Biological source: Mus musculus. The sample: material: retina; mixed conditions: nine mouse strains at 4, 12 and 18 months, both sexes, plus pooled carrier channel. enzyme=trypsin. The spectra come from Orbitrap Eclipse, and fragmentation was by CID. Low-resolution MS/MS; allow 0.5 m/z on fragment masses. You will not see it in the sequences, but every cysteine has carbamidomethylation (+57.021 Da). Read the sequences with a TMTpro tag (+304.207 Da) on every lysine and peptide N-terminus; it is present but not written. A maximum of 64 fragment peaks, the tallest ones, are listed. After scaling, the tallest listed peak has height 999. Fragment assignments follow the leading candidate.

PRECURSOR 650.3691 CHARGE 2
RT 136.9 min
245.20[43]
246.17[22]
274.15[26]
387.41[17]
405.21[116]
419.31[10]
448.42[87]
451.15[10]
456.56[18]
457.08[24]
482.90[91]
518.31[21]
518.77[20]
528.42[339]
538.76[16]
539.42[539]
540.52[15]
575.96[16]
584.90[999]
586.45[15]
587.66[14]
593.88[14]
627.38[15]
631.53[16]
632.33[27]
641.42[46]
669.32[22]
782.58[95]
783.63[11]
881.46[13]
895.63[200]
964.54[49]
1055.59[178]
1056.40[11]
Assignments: y2 +LL (245.20), y3 +C (405.21), y4 +L (518.31), b3 +NSY (669.32), b4 +L (782.58), b5 +L (895.63), b6 +C (1055.59), b4+i (783.63), b6+i (1056.40)
Assignment: NSYLLCLL - 99%
Elemental formula: C53[13C]7H99N11[15N]2O16S; Explained intensity: 22%; Species: Mus musculus; Observed mass: 1298.724 Da; Specificity: one end was not made by the enzyme; Residues the ladder does not order: N1-Y3